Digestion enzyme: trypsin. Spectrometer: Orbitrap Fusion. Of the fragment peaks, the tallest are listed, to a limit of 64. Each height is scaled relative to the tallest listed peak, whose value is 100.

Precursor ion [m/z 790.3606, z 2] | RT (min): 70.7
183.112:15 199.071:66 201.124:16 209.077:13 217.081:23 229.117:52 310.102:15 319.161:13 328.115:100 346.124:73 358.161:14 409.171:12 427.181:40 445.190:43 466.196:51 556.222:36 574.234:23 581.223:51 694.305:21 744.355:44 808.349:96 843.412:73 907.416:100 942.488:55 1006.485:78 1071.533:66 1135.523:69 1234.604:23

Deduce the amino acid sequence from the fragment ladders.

Taking the precursor at m/z 790.3606 with its charge of 2+, we get a neutral mass of 1578.707 Da.

With water plus a proton (19.018) as the starting point, the y ladder from the C-terminus reads:
y? 319.161: +300.143 = unidentified residues
y? 466.196: +147.035 = M(+15.99)
y? 581.223: +115.027 = D
y? 694.305: +113.082 = L/I
y? 808.349: +114.044 = N
y? 907.416: +99.067 = V
y? 1006.485: +99.069 = V
y? 1135.523: +129.038 = E
y? 1234.604: +99.081 = V
Last y ion to whole peptide (MH+): 345.11 = unidentified residues

b series, read from the N-terminus, starting from a proton (1.007):
b2 217.081: +216.074 = maybe D + T, or E + S; order not shown
b3 346.124: +129.043 = E
b4 445.190: +99.066 = V
b5 574.234: +129.044 = E

Reading, N- to C-terminus: {216.074}EVEVVNLDM[Oxidation]{300.143} (unresolved stretches are given as masses). Leu and Ile weigh the same, so both are written L.

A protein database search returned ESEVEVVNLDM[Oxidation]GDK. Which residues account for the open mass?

ES accounts for the 216.074 gap (calc. 216.075).
GDK accounts for the 300.143 gap (calc. 300.143).
Total: 1578.708 Da calculated, 1578.707 Da from the precursor.

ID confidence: high
Assigned peaks: 199.071 = b2-H2O, 201.124 = EV-CO internal, 217.081 = b2, 229.117 = EV internal, 319.161 = y3, 328.115 = b3-H2O, 346.124 = b3, 358.161 = EVE internal, 427.181 = b4-H2O, 445.190 = b4, 466.196 = y4, 556.222 = b5-H2O, 574.234 = b5, 581.223 = y5, 694.305 = y6, 744.355 = y7-CH4SO, 808.349 = y7, 907.416 = y8, 942.488 = y9-CH4SO, 1006.485 = y9, 1071.533 = y10-CH4SO, 1135.523 = y10, 1234.604 = y11